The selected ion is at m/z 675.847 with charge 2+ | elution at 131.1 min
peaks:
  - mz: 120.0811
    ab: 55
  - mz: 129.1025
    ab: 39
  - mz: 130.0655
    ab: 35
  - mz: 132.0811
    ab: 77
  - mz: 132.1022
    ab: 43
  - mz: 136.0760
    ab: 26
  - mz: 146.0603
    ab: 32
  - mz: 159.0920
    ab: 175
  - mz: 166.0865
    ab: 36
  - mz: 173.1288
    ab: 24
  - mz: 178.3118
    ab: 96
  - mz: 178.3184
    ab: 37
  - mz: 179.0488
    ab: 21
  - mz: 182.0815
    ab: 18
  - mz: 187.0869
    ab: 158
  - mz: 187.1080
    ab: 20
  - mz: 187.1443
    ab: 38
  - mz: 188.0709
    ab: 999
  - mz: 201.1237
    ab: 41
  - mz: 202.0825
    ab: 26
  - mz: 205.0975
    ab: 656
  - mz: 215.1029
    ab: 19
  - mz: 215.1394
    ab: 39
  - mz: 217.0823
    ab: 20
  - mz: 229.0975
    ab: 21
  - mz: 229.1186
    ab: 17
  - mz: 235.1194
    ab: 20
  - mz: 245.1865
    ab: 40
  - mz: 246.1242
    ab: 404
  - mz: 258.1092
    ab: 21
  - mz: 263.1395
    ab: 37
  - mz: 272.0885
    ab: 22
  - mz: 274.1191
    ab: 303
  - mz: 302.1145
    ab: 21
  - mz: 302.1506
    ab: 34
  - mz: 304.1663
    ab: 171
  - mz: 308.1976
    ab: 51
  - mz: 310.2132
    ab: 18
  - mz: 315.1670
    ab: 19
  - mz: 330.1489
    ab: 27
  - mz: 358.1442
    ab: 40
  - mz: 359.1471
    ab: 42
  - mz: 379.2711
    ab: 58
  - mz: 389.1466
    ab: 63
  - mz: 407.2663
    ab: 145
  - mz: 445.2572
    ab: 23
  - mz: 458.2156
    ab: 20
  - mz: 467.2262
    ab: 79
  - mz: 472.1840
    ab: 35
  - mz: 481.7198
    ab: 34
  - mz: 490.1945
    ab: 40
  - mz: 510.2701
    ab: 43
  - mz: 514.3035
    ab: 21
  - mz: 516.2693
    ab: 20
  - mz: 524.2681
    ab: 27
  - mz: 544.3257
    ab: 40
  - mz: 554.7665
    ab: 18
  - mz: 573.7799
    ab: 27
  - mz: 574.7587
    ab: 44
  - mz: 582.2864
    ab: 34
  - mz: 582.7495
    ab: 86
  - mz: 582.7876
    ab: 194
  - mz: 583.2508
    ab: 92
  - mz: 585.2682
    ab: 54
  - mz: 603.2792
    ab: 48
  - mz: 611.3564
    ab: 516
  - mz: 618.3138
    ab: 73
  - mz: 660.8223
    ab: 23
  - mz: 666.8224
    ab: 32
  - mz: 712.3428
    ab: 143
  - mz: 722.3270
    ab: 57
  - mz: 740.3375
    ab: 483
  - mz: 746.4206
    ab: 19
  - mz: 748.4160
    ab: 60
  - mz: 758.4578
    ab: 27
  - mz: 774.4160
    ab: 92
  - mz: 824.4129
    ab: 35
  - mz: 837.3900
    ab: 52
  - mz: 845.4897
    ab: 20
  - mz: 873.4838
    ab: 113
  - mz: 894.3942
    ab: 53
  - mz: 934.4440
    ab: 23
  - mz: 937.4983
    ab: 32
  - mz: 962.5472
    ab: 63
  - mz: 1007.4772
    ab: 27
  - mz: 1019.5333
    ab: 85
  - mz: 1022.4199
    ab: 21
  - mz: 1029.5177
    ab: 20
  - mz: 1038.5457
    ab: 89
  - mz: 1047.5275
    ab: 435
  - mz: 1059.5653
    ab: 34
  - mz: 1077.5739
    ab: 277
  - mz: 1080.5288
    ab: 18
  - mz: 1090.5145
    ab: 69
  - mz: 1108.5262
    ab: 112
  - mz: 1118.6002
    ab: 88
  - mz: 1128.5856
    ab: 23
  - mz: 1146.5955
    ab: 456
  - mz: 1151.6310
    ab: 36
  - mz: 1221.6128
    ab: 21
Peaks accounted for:
| m/z | ion |
|---|---|
| 205.0975 | y1 |
| 304.1663 | y2 |
| 514.3035 | y4 |
| 611.3564 | y5 |
| 748.4160 | y6 |
| 962.5472 | y8 |
| 1077.5739 | y9 |
| 274.1191 | b2 |
| 389.1466 | b3 |
| 490.1945 | b4 |
| 603.2792 | b5 |
| 740.3375 | b6 |
| 837.3900 | b7 |
| 934.4440 | b8 |
| 1047.5275 | b9 |
| 524.2681 | b9 2+ |
| 1146.5955 | b10 |
| 187.0869 | y1-H2O |
| 1059.5653 | y9-H2O |
| 472.1840 | b4-H2O |
| 585.2682 | b5-H2O |
| 722.3270 | b6-H2O |
| 1029.5177 | b9-H2O |
| 1128.5856 | b10-H2O |
| 246.1242 | a2 |
| 712.3428 | a6 |
| 1019.5333 | a9 |
| 1118.6002 | a10 |
| 187.1443 | int TL-CO |
| 215.1394 | int TL |
| 217.0823 | int DT |
| 235.1194 | int HP |
| 302.1145 | int WD |
| 308.1976 | int PPL |
| 310.2132 | int PLV |
| 407.2663 | int PPLV |
| 445.2572 | int LHPP |
| 467.2262 | int DTLH |
| 159.0920 | imm. W |
Proposed sequence: SWDTLHPPLVW (99%)
PTMs: none | Molecular formula: C66H91N15O16 | Cleavages seen: 9 of 10 | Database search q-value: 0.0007 | Organism: Homo sapiens | Precursor neutral mass: 1349.679 Da | Residues the ladder does not order: S1-W2

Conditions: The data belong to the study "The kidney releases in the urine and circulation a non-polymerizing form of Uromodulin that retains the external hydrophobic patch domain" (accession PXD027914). The specimen is from Homo sapiens. Experimental condition: method: Orbitrap Fusion Lumos, chymotrypsin digest, EThcD. Enzymatic digestion was performed using chymotrypsin. Spectra were acquired by HCD fragmentation.